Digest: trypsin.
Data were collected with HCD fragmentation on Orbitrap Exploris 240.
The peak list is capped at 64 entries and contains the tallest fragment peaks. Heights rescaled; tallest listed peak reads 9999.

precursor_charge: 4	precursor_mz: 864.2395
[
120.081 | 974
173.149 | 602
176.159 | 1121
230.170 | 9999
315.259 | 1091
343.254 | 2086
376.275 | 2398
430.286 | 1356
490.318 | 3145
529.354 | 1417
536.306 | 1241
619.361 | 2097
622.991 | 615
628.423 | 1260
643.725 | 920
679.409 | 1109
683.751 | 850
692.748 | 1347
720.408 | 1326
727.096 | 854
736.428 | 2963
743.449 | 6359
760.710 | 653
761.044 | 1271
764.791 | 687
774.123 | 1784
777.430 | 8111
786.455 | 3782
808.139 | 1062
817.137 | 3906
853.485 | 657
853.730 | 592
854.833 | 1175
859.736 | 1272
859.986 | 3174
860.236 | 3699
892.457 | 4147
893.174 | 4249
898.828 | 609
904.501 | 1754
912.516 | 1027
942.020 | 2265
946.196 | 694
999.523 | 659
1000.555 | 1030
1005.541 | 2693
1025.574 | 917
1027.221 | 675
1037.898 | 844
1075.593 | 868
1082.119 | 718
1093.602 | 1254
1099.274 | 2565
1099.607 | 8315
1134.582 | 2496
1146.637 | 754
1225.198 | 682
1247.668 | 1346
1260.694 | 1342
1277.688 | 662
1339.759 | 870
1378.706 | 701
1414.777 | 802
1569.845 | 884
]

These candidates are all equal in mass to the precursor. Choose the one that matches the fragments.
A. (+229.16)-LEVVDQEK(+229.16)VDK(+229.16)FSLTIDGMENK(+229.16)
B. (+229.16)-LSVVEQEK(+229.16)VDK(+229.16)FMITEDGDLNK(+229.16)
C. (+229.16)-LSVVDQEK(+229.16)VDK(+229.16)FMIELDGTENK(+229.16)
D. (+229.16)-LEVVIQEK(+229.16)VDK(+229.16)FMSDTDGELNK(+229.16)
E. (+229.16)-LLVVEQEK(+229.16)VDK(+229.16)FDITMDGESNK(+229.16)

C.

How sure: very high, 99%
Peak identities: {"imm F": 120.081, "intact tag": 230.170, "a1": 315.259, "b1": 343.254, "y1": 376.275, "b2": 430.286, "y2": 490.318, "b3": 529.354, "y3": 619.361, "b4": 628.423, "b11+++": 643.725, "b8++": 679.409, "b12+++": 692.748, "y4": 720.408, "b13+++": 736.428, "b5": 743.449, "b14+++": 774.123, "y5": 777.430, "b10++": 786.455, "b15+++": 817.137, "b16+++": 854.833, "precursor-H2O++++": 859.736, "precursor-NH3++++": 859.986, "precursor-NH3++++ M+1": 860.236, "y6": 892.457, "b17+++": 893.174, "y17+++": 904.501, "y12++": 942.020, "b7": 1000.555, "y7": 1005.541, "y21+++": 1037.898, "y8": 1134.582, "b15++": 1225.198, "y9": 1247.668, "y10": 1378.706}